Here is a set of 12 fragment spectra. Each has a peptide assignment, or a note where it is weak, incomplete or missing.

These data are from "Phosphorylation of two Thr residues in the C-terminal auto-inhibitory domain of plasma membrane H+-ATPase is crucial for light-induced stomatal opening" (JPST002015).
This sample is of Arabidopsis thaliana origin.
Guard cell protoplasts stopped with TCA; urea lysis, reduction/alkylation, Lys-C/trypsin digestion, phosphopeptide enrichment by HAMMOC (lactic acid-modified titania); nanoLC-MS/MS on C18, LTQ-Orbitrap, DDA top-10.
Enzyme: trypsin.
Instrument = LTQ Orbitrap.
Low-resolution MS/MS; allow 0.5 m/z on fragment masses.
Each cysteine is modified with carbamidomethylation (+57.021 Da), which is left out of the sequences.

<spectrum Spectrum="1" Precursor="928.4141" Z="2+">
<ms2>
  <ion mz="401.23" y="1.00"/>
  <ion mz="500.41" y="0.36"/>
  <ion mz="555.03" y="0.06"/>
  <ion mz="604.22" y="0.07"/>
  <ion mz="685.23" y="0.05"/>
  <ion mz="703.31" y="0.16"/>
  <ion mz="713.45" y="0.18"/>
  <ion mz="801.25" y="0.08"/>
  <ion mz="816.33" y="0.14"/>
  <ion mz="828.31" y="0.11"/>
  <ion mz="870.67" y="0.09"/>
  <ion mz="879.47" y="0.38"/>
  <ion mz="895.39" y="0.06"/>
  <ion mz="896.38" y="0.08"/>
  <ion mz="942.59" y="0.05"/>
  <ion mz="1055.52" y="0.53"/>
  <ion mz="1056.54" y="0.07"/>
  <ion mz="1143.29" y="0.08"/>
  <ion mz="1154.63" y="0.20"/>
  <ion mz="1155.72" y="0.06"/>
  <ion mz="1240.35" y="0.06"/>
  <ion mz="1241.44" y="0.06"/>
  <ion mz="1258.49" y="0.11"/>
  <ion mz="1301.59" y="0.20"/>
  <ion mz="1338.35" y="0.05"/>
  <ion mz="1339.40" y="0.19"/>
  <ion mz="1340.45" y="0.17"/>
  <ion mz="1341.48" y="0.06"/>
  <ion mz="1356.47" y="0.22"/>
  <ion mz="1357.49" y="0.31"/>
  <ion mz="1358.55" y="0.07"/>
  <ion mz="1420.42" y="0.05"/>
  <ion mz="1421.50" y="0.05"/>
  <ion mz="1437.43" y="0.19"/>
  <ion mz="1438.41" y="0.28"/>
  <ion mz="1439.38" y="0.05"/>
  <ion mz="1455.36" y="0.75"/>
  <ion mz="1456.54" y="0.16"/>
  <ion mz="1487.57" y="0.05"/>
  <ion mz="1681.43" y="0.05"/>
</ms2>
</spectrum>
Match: S[Phospho]NSGEFVLNDNVVPER [0.50]; else SNS[Phospho]GEFVLNDNVVPER [0.45]
Same sequence; the site is what is uncertain.
Fragment annotation (best match):
401.23: y(3)
500.41: y(4)
555.03: b(5)
604.22: b(6)-H3PO4
685.23: b(6)-NH3
703.31: b(7)-H3PO4
713.45: y(6)
801.25: b(7)
816.33: b(8)-H3PO4
828.31: y(7)
879.47: prec-H3PO4++
896.38: b(8)-H2O
942.59: y(8)
1055.52: y(9)
1056.54: y(9) 13C
1143.29: b(10)
1154.63: y(10)
1155.72: y(10) 13C
1240.35: b(11)-NH3
1241.44: b(11)-NH3 13C
1258.49: b(12)-H3PO4
1301.59: y(11)
1338.35: b(12)-H2O
1339.40: b(12)-NH3
1340.45: b(12)-NH3 13C
1356.47: b(12)
1357.49: b(13)-H3PO4
1358.55: b(13)-H3PO4 13C
1437.43: b(13)-H2O
1438.41: b(13)-NH3
1439.38: b(13)-NH3 13C
1455.36: b(13)
1456.54: b(13) 13C
1487.57: y(13)
1681.43: b(15)

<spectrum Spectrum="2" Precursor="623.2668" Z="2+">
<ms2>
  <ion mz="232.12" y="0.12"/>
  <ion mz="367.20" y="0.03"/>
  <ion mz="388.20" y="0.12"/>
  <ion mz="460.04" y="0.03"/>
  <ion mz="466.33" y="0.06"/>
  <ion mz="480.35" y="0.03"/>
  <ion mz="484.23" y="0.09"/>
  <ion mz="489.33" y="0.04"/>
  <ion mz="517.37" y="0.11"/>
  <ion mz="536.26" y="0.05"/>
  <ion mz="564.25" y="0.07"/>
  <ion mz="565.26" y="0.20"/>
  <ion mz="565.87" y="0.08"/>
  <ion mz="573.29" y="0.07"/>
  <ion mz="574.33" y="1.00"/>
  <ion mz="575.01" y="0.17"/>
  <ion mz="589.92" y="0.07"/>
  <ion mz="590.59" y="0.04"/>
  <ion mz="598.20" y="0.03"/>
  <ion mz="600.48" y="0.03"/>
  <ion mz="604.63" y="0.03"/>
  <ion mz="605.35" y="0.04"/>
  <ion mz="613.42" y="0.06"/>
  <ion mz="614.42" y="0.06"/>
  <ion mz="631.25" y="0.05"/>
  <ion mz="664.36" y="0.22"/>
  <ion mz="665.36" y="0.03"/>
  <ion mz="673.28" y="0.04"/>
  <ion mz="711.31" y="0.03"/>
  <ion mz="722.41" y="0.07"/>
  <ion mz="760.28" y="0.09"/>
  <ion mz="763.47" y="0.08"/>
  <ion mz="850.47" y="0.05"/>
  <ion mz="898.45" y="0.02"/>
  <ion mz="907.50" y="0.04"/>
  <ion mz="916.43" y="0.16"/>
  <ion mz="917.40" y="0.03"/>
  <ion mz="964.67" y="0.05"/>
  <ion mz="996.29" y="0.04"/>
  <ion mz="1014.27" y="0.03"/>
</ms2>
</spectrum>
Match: S[Phospho]GGGGSVFEGVGR [0.99]
Modifications: phosphorylation on S1
Matched intensity: 65%
Fragment annotation:
232.12: y(2)
388.20: y(4)
484.23: b(7)-H3PO4
517.37: y(5)
564.25: b(7)-H2O
574.33: prec-H3PO4++
614.42: prec-H2O++
631.25: b(8)-H3PO4
664.36: y(6)
665.36: y(6) 13C
711.31: b(8)-H2O
760.28: b(9)-H3PO4
763.47: y(7)
850.47: y(8)
907.50: y(9)
916.43: b(11)-H3PO4
917.40: b(11)-H3PO4 13C
1014.27: b(11)

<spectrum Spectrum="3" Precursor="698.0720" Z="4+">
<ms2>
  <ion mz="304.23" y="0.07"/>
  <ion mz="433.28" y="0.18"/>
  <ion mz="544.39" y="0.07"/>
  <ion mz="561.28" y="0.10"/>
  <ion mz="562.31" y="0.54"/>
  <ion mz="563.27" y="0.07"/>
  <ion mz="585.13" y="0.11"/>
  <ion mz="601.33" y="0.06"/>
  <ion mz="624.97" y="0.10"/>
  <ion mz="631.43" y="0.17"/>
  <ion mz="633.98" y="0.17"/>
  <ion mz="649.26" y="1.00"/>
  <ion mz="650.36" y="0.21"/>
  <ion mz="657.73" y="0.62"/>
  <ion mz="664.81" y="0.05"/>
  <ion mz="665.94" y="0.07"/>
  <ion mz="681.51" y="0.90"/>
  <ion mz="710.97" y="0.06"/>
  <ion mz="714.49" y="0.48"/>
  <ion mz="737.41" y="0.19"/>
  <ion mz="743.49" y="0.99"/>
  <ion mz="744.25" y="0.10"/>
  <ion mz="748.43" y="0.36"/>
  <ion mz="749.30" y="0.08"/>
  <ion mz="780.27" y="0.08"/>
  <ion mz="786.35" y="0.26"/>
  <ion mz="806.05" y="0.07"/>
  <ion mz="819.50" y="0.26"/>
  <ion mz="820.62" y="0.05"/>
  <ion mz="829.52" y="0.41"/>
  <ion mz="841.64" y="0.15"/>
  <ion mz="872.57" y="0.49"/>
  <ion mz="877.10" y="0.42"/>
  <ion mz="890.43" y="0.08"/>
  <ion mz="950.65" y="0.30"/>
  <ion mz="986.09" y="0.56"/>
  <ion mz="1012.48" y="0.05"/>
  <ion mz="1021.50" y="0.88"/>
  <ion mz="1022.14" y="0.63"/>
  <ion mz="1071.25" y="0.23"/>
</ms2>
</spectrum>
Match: KRS[Phospho]APTT[Phospho]PINQNAAAAFAAVSEEER [0.50]; else KRSAPT[Phospho]T[Phospho]PINQNAAAAFAAVSEEER [0.25]; else KRS[Phospho]APT[Phospho]TPINQNAAAAFAAVSEEER [0.10]
Same sequence; the site is what is uncertain.
Fragment annotation (best match):
304.23: y(2)
433.28: y(3)
544.39: y(4)-H2O
561.28: b(15)+++
562.31: y(4)
563.27: y(4) 13C
585.13: b(16)+++
601.33: b(17)-H3PO4+++
631.43: y(5)-H2O
633.98: b(17)+++
649.26: y(5)
650.36: y(5) 13C
657.73: b(18)+++
681.51: b(19)+++
710.97: b(21)-H3PO4+++
714.49: b(20)+++
743.49: b(21)+++
748.43: y(6)
749.30: y(6) 13C
806.05: b(14)++
819.50: y(7)
820.62: y(7) 13C
829.52: b(23)+++
841.64: b(15)++
877.10: b(16)++
890.43: y(8)
950.65: b(17)++
986.09: b(18)++
1012.48: b(19)-H2O++
1021.50: b(19)++
1071.25: b(20)++

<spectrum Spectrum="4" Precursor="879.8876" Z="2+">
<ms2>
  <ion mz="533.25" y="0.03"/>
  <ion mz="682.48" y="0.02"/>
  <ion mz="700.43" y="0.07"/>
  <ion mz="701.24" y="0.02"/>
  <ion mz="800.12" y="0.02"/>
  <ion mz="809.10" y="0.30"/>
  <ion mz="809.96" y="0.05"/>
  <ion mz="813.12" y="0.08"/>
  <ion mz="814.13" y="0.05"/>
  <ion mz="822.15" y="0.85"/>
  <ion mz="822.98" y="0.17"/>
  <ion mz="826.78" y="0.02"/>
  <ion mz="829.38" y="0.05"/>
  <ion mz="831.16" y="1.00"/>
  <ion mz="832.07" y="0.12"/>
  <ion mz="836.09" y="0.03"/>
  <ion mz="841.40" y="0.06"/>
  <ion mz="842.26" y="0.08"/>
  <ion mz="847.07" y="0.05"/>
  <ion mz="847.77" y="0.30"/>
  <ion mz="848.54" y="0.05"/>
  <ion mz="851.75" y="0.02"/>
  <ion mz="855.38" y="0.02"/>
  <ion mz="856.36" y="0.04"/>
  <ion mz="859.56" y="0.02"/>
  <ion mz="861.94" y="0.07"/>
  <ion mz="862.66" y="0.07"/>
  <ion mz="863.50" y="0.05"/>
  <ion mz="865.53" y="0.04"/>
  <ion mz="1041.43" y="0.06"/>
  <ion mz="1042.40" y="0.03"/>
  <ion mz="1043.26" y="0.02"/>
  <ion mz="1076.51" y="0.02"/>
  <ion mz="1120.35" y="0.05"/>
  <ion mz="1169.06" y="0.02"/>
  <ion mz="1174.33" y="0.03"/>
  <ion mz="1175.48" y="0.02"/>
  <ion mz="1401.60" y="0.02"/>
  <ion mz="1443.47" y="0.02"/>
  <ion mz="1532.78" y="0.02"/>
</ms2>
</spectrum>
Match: KLETLDET[Phospho]SEGEEAK [0.55]; else KLETLDETS[Phospho]EGEEAK [0.35]
Same sequence; the site is what is uncertain.
Fragment annotation (best match):
533.25: y(5)
682.48: b(6)-H2O
700.43: b(6)
701.24: b(6) 13C
829.38: b(7)
831.16: prec-H3PO4++
1041.43: y(9)-H2O
1076.51: y(10)-H3PO4
1174.33: y(10)
1175.48: y(10) 13C
1443.47: b(13)-H3PO4
1532.78: y(14)-H3PO4

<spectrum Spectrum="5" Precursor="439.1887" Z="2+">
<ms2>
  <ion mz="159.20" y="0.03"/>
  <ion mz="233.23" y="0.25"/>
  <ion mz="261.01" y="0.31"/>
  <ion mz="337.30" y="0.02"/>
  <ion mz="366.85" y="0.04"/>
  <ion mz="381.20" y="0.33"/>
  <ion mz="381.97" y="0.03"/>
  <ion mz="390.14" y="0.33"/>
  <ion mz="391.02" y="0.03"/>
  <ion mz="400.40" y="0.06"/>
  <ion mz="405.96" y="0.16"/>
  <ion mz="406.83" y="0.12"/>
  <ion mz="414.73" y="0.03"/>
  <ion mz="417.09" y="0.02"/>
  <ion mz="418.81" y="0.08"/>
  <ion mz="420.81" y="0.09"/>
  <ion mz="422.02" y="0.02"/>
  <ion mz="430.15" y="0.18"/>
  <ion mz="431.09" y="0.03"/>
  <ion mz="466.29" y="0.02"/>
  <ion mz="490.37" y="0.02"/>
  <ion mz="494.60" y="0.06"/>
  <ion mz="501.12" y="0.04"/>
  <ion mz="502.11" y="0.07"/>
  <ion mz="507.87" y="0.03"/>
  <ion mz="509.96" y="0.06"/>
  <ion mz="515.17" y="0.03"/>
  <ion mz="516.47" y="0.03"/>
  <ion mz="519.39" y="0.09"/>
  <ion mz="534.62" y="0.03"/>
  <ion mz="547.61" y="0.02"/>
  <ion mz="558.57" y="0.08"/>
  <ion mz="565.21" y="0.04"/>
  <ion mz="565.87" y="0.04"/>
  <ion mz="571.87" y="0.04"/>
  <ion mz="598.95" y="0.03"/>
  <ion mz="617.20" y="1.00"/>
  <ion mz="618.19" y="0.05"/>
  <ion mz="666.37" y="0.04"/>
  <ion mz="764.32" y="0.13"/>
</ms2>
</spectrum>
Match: LFDSS[Phospho]TK [0.60]; else LFDSST[Phospho]K [0.25]; else LFDS[Phospho]STK [0.10]
Same sequence; the site is what is uncertain.
Fragment annotation (best match):
233.23: a(2)
261.01: b(2)
390.14: prec-H3PO4++
430.15: prec-H2O++
502.11: y(4)
519.39: y(5)-H3PO4
617.20: y(5)
618.19: y(5) 13C
666.37: y(6)-H3PO4
764.32: y(6)

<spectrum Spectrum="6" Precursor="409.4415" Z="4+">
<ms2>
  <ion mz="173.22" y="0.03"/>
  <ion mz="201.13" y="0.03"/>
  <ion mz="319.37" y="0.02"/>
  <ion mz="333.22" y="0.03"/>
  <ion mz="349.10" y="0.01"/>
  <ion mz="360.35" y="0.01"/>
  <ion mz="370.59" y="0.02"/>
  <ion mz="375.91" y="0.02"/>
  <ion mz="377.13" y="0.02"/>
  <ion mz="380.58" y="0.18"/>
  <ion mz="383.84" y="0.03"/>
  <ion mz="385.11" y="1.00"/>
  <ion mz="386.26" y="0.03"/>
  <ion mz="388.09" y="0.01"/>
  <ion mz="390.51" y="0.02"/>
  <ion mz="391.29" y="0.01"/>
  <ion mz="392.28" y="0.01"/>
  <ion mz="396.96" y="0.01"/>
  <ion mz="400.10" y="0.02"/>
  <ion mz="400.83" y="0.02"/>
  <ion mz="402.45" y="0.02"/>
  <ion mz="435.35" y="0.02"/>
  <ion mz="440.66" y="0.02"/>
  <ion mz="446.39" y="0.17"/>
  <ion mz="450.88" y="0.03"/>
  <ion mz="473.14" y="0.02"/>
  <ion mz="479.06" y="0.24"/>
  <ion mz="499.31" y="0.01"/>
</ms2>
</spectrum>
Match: SLNRS[Phospho]PPSYGSHPR [0.70]; else S[Phospho]LNRSPPSYGSHPR [0.10]; else another sequence or form [0.20]
Same sequence; the site is what is uncertain.
Fragment annotation (best match):
173.22: a(2)
201.13: b(2)
385.11: prec-H3PO4++++
446.39: y(12)-H3PO4+++
450.88: y(8)++
479.06: y(12)+++

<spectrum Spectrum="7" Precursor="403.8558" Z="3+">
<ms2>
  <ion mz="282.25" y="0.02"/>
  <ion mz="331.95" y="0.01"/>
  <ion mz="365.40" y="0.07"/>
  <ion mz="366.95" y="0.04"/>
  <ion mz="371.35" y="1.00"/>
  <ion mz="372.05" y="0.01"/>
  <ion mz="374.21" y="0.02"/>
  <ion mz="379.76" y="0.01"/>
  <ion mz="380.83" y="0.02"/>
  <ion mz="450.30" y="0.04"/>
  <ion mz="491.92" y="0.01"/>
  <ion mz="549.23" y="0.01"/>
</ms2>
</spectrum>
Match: RAHS[Phospho]EVQFR [0.99]
Modifications: phosphorylation on S4
Matched intensity: 91%
Fragment annotation:
282.25: b(5)-H3PO4++
365.40: b(3)
371.35: prec-H3PO4+++
380.83: b(6)++
450.30: y(3)

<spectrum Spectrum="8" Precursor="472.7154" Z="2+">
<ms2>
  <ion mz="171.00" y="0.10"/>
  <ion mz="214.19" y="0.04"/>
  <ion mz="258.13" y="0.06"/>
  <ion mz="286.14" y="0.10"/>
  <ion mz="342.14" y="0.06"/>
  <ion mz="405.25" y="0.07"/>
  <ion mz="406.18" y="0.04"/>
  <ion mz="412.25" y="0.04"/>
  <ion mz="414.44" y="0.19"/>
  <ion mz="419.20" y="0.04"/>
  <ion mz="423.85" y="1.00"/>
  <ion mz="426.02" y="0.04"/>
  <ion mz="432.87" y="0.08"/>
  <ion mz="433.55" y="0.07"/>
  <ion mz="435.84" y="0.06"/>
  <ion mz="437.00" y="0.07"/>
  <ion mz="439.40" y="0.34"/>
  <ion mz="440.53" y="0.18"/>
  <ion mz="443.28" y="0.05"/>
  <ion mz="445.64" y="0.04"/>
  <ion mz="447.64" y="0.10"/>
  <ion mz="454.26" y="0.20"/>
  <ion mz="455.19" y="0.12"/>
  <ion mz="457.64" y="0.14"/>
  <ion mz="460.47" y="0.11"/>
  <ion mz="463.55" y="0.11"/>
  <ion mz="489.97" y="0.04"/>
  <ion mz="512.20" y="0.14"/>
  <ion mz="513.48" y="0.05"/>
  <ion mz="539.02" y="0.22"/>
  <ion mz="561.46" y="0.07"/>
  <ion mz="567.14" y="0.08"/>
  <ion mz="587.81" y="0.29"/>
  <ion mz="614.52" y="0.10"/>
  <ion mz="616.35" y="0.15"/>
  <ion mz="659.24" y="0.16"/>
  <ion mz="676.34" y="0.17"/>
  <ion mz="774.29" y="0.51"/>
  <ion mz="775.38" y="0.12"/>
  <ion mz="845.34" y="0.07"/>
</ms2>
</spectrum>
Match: VADFGLS[Phospho]R [0.99]
Modifications: phosphorylation on S7
Matched intensity: 50%
Fragment annotation:
171.00: b(2)
258.13: a(3)
286.14: b(3)
342.14: y(2)
405.25: a(4)
423.85: prec-H3PO4++
455.19: y(3)
463.55: prec-H2O++
512.20: y(4)
659.24: y(5)
676.34: y(6)-H3PO4
774.29: y(6)
775.38: y(6) 13C
845.34: y(7)

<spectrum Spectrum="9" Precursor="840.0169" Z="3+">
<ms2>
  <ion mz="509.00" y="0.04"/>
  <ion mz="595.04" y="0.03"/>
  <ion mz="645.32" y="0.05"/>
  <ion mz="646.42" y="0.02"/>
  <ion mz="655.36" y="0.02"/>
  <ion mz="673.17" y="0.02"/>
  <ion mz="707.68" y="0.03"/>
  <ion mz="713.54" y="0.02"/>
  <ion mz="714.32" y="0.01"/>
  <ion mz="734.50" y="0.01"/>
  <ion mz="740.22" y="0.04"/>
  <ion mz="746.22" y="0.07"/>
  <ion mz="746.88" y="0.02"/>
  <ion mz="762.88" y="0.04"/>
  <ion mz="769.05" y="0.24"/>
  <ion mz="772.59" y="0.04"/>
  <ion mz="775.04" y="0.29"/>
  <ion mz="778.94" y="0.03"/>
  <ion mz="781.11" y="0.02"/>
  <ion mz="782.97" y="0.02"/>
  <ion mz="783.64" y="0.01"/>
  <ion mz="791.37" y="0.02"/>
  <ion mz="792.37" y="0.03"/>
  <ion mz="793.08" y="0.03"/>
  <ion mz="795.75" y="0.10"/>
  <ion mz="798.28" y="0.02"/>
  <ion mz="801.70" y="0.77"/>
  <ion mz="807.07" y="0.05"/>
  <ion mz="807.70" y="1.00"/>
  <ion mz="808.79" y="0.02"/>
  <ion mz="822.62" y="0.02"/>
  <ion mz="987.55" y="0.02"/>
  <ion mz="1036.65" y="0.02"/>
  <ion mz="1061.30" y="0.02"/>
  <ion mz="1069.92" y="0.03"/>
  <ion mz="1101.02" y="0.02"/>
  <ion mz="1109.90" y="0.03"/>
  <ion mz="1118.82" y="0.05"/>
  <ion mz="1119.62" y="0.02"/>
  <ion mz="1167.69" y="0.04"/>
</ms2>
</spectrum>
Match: AIDEES[Phospho]LHTS[Phospho]SGDNEKPAVSSGK [0.25]; else AIDEES[Phospho]LHTSS[Phospho]GDNEKPAVSSGK [0.25]; else AIDEES[Phospho]LHT[Phospho]SSGDNEKPAVSSGK [0.10]; else AIDEESLHTS[Phospho]S[Phospho]GDNEKPAVSSGK [0.05]; else another sequence or form [0.35]
Same sequence; the site is what is uncertain.
Fragment annotation (best match):
509.00: y(10)++
595.04: y(12)++
673.17: y(14)-H3PO4++
807.70: prec-H3PO4+++
1101.02: y(20)-H2O++
1109.90: y(20)++
1118.82: y(21)-H3PO4++
1167.69: y(21)++

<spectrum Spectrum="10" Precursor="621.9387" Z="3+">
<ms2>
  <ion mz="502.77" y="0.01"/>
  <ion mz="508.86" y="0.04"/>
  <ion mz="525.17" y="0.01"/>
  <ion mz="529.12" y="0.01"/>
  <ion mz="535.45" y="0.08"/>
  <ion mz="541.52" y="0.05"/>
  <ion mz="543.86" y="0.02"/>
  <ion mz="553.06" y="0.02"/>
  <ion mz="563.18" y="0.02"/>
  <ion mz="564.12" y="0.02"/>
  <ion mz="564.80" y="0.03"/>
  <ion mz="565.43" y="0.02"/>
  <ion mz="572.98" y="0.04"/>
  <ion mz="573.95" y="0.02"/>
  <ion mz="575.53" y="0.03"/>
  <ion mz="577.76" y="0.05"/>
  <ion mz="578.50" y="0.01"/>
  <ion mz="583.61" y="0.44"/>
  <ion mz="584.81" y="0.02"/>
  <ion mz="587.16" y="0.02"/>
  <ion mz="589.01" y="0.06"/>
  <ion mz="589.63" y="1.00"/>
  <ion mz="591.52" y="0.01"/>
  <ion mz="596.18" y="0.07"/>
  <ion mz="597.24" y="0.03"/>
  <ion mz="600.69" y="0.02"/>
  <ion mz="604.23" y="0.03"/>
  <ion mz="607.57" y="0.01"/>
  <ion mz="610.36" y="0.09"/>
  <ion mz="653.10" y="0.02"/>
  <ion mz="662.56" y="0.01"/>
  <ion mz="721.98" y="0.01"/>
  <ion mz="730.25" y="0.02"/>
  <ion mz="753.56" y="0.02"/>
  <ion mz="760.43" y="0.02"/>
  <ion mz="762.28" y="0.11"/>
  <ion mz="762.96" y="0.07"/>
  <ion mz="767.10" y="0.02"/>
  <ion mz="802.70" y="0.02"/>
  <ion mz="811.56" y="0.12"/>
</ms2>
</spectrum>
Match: LESNEHSLGHS[Phospho]PSFSR [0.60]; else LESNEHSLGHSPS[Phospho]FSR [0.25]; else another sequence or form [0.15]
Same sequence; the site is what is uncertain.
Fragment annotation (best match):
577.76: y(10)++
589.63: prec-H3PO4+++
762.28: y(14)-H3PO4++
811.56: y(14)++

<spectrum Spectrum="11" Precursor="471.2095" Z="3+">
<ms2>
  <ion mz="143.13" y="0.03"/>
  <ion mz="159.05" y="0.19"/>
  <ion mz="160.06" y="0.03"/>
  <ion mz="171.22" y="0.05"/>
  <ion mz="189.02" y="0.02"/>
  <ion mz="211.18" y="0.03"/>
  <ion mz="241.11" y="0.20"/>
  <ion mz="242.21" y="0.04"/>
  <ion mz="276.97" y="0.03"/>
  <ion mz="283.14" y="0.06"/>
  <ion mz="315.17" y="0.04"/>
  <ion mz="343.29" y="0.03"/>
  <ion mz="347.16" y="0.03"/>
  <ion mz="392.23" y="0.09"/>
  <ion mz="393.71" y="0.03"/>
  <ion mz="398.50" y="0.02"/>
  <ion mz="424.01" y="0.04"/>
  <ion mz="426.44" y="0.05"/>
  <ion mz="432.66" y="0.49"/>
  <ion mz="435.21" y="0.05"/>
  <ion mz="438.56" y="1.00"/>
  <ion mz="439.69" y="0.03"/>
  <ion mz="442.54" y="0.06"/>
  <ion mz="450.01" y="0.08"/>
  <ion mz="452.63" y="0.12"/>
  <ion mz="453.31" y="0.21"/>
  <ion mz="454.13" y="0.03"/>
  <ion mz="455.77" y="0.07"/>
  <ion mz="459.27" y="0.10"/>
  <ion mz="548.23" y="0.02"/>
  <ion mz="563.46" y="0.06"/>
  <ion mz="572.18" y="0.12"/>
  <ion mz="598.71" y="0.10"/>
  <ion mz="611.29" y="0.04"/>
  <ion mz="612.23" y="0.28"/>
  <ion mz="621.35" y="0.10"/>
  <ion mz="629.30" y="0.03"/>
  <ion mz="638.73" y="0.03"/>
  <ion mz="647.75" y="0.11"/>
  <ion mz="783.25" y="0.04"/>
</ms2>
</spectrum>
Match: GLDIETPS[Phospho]HYTV [0.90]; else GLDIETPSHYT[Phospho]V [0.10]
Same sequence; the site is what is uncertain.
Modifications: phosphorylation on S8
Matched intensity: 50%
Fragment annotation (best match):
143.13: a(2)
171.22: b(2)
315.17: b(6)++
343.29: y(6)-H3PO4++
392.23: y(6)++
393.71: y(7)-H3PO4++
438.56: prec-H3PO4+++
548.23: b(10)-H3PO4++
572.18: y(10)-H3PO4++
598.71: b(11)-H3PO4++
611.29: b(6)-H2O
612.23: y(10)-H2O++
621.35: y(10)++
629.30: b(6)
647.75: b(11)++
783.25: y(6)

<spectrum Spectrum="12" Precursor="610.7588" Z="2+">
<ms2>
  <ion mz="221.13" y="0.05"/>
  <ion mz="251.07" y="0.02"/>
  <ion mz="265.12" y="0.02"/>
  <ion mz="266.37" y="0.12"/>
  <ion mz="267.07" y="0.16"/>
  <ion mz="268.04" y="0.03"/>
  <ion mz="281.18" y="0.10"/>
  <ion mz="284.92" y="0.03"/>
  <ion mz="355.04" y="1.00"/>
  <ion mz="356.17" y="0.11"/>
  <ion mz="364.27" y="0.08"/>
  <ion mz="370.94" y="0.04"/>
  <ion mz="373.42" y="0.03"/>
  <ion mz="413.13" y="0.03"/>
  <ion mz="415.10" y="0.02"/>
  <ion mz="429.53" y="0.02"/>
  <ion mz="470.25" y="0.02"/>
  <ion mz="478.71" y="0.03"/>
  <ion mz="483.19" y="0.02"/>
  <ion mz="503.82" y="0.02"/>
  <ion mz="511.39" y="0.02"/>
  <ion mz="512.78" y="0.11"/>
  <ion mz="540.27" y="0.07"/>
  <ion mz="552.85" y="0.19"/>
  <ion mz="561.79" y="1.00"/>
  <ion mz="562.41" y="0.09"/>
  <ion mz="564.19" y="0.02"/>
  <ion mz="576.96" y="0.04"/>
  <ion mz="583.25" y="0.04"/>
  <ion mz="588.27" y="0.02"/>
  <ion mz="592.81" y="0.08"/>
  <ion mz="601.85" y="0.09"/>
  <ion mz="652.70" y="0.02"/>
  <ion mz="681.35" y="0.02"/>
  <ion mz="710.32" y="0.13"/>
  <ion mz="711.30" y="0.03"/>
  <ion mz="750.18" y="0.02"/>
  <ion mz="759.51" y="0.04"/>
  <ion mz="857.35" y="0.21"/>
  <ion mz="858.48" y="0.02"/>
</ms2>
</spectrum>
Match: S[Phospho]PVFGLS[Phospho]PTR [0.95]
Modifications: phosphorylation on S1 and phosphorylation on S7
Matched intensity: 47%
Fragment annotation:
265.12: b(2)
266.37: b(3)-H3PO4
364.27: b(3)
373.42: y(3)
413.13: b(4)-H3PO4
470.25: b(5)-H3PO4
483.19: a(4)
511.39: b(4)
540.27: y(4)
561.79: prec-H3PO4++
583.25: b(6)-H3PO4
601.85: prec-H2O++
681.35: b(6)
710.32: y(6)
711.30: y(6) 13C
750.18: b(7)-H3PO4
759.51: y(7)-H3PO4
857.35: y(7)